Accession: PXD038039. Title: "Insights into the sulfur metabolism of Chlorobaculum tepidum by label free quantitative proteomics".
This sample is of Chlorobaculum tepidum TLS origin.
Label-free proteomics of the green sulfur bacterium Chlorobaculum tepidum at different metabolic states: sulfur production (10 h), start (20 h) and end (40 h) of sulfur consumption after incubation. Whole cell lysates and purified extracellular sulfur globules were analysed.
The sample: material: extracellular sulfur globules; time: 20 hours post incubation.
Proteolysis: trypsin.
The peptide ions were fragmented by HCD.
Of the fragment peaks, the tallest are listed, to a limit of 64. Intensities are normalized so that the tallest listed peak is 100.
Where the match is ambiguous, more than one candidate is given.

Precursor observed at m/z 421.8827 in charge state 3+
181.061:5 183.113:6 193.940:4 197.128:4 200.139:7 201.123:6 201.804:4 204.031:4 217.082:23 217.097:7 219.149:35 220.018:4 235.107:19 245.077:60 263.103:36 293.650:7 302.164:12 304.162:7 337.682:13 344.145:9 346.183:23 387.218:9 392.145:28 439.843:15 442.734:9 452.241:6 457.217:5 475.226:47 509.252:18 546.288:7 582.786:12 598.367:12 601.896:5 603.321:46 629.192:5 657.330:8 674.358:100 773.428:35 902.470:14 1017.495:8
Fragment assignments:
m/z 674.358: y(6)
m/z 245.077: int. DE
m/z 475.226: y(4)
m/z 603.321: y(5)
m/z 263.103: int. FD
m/z 773.428: y(7)
m/z 219.149: a(2)
m/z 392.145: int. FDE
m/z 346.183: y(3)
m/z 217.082: int. DE-CO
m/z 235.107: int. FD-CO
m/z 509.252: y(9)^2
m/z 902.470: y(8)
m/z 337.682: y(6)^2
m/z 582.786: y(10)^2
m/z 302.164: y(5)^2
m/z 442.734: y(8)-H2O^2
m/z 344.145: int. DEV
m/z 387.218: y(7)^2
m/z 1017.495: y(9)
m/z 657.330: y(6)-NH3
m/z 200.139: int. AK
m/z 293.650: y(5)-NH3^2
m/z 457.217: y(4)-H2O
Putative peptide: VFDEVAKENGR
Est. probability: 0.99
PTMs: none
Elemental formula: C54H86N16O19
Precursor error: +0.6 ppm
Matched intensity: 85%
Bonds covered: 8 of 10
Neutral mass: 1262.626 Da